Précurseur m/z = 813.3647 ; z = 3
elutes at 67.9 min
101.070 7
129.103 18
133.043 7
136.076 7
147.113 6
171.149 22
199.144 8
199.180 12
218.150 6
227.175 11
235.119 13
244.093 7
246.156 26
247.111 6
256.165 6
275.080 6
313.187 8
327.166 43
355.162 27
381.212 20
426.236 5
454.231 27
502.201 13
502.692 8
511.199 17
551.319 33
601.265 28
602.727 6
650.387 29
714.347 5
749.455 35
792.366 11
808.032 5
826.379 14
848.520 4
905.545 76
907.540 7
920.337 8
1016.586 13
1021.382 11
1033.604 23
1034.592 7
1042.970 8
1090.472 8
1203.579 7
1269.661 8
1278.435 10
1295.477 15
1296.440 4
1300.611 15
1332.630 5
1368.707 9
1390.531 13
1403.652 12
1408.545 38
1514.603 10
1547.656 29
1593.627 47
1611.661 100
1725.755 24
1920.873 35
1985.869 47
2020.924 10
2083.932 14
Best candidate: [Gln->pyro-Glu]-QSGVVM[Oxidation]LLPHSMEGM[Oxidation]GPEHSSGR
Confidence: low
Runners-up: [Gln->pyro-Glu]-QSGVVM[Oxidation]LLPHSM[Oxidation]EGMGPEHSSGR [very low]
Observed mass: 2437.072 Da
Identified fragments (top candidate):
101.070 7 <immonium Q>
129.103 18 <unassigned>
133.043 7 <unassigned>
136.076 7 <unassigned>
147.113 6 <unassigned>
171.149 22 <unassigned>
199.144 8 <unassigned>
199.180 12 <unassigned>
218.150 6 <unassigned>
227.175 11 <unassigned>
235.119 13 <unassigned>
244.093 7 <unassigned>
246.156 26 <unassigned>
247.111 6 <unassigned>
256.165 6 <internal GVV>
275.080 6 <unassigned>
313.187 8 <unassigned>
327.166 43 <a4>
355.162 27 <b4>
381.212 20 <unassigned>
426.236 5 <a5>
454.231 27 <b5>
502.201 13 <unassigned>
502.692 8 <unassigned>
511.199 17 <unassigned>
551.319 33 <unassigned>
601.265 28 <b6>
602.727 6 <unassigned>
650.387 29 <unassigned>
714.347 5 <b7>
749.455 35 <unassigned>
792.366 11 <unassigned>
808.032 5 <unassigned>
826.379 14 <y8>
848.520 4 <unassigned>
905.545 76 <unassigned>
907.540 7 <unassigned>
920.337 8 <unassigned>
1016.586 13 <unassigned>
1021.382 11 <unassigned>
1033.604 23 <unassigned>
1034.592 7 <unassigned>
1042.970 8 <unassigned>
1090.472 8 <unassigned>
1203.579 7 <unassigned>
1269.661 8 <unassigned>
1278.435 10 <unassigned>
1295.477 15 <unassigned>
1296.440 4 <unassigned>
1300.611 15 <unassigned>
1332.630 5 <unassigned>
1368.707 9 <unassigned>
1390.531 13 <unassigned>
1403.652 12 <unassigned>
1408.545 38 <unassigned>
1514.603 10 <y14>
1547.656 29 <y15-CH4SO>
1593.627 47 <unassigned>
1611.661 100 <y15>
1725.755 24 <unassigned>
1920.873 35 <y18-CH4SO>
1985.869 47 <unassigned>
2020.924 10 <unassigned>
2083.932 14 <y19>

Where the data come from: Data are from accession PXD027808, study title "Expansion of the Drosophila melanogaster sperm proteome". Organism: Drosophila melanogaster. Recorded for this sample: strain: w1118; material: sperm from seminal vesicles; time: 7 days old; medium: cornmeal medium. Digestion protease: trypsin. The mass spectrometer used for acquisition was Q Exactive.